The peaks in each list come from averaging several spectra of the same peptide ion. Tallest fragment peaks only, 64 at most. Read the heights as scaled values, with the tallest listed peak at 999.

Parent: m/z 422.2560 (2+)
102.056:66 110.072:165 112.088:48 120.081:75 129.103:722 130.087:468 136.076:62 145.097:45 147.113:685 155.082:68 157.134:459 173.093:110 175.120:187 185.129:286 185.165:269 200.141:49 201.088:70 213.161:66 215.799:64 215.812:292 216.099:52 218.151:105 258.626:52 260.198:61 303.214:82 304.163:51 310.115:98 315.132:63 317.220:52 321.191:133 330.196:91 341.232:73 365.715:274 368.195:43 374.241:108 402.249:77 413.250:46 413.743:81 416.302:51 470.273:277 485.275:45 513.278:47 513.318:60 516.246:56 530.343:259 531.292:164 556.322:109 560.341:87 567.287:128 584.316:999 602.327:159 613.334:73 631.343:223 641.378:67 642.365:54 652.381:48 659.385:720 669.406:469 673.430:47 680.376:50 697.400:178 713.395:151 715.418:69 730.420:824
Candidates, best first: unassigned

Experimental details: Sampled organism(s): Escherichia coli. Acquired with HCD fragmentation.